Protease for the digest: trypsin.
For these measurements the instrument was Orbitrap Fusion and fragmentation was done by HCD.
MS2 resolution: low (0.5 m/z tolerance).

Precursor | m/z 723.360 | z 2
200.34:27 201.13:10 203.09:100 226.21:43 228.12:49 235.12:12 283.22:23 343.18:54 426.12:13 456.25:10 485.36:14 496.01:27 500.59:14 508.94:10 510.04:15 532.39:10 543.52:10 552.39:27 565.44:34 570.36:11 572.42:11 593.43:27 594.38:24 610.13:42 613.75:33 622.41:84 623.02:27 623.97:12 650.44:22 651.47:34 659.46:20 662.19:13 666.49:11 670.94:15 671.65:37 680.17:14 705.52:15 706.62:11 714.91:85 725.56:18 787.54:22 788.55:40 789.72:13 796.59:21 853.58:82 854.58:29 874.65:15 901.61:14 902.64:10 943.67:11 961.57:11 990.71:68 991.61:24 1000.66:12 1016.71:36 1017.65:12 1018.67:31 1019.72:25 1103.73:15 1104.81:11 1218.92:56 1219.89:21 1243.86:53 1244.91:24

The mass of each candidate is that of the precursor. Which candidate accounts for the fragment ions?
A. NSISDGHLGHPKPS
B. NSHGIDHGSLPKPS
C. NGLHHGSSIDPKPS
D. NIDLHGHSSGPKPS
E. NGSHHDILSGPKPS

NIDLHGHSSGPKPS, candidate D. Matched ions (b and y): 10 for A, 12 for B, 8 for C, 26 for D and 13 for E.

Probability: 99%
Assigned peaks: [(200.34, "a2"), (203.09, "y2"), (228.12, "b2"), (343.18, "b3"), (456.25, "b4"), (485.36, "y5"), (496.01, "y10++"), (510.04, "b10++"), (552.39, "y11++"), (565.44, "a5"), (572.42, "y6"), (593.43, "b5"), (610.13, "y12++"), (622.41, "b12++ or a6"), (650.44, "b6"), (659.46, "y7"), (666.49, "y13++"), (787.54, "b7"), (796.59, "y8"), (853.58, "y9"), (854.58, "y9 iso1"), (874.65, "b8"), (943.67, "b9-H2O"), (961.57, "b9"), (990.71, "y10"), (991.61, "y10 iso1"), (1000.66, "b10-H2O"), (1018.67, "b10"), (1019.72, "b10 iso1"), (1103.73, "y11"), (1104.81, "y11 iso1"), (1218.92, "y12"), (1219.89, "y12 iso1"), (1243.86, "b12"), (1244.91, "b12 iso1")]